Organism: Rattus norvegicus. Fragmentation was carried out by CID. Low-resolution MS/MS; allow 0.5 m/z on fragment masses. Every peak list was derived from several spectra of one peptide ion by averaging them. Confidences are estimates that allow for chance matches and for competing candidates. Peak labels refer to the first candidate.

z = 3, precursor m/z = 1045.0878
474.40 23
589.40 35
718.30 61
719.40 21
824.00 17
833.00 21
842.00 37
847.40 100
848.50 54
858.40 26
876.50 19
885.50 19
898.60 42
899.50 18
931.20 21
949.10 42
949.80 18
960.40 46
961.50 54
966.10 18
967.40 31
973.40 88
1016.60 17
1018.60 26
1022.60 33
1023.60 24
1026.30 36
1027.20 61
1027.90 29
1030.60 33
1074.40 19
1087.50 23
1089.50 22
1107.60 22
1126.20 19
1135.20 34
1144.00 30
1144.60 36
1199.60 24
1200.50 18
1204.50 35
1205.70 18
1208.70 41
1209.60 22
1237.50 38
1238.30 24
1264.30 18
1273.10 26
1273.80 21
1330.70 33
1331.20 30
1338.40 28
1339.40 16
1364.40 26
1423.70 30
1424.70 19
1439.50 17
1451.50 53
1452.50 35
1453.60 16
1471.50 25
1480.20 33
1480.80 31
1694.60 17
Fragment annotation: y4 at 589.40, y5 +E at 718.30, y6 +E at 847.40, y7 +L at 960.40, y8 +E at 1089.50, y9 +D at 1204.50, y10 +C(+57.02) at 1364.40, y11 +S at 1451.50, y14 +GGE at 1694.60, y15(2+) +T at 898.60, y16(2+) +T at 949.10, y17(2+) +Y at 1030.60, y24(3+) at 973.40, b7 at 858.40, b9 +TD at 1074.40, b10 +Y at 1237.50, b11 +T at 1338.40, b12 +T at 1439.50, b15(2+) +GGE at 842.00, b16(2+) +S at 885.50, b18(2+) +C(+57.02)D at 1022.60, b19(2+) +E at 1087.50, b20(2+) +L at 1144.00, b21(2+) +E at 1208.70, b22(2+) +E at 1273.10, b23(2+) +D at 1330.70, b24(2+) +W at 1423.70, b25(2+) +L at 1480.20, b15-H2O(2+) at 833.00, b16-H2O(2+) at 876.50, b21-H2O(2+) at 1199.60, y5 isotope at 719.40, y6 isotope at 848.50, y9 isotope at 1205.70, b10 isotope at 1238.30, b11 isotope at 1339.40, y11 isotope at 1452.50
Suggested sequence: TDPDHYETDYTTGGESC(+57.02)DELEEDWLR
Est. probability: 0.99
Chemical formula: C131H185N33O55S
Calculated monoisotopic mass: 3132.2414 Da
Share of listed intensity explained: 64%
Backbone bonds with an ion: 17 of 25
Protein match: Occludin (Ocln, Q6P6T5)
Species: Rattus norvegicus
Order not fixed by the main ion series: T1-D2, P3-E7, T8-D9, G13-E15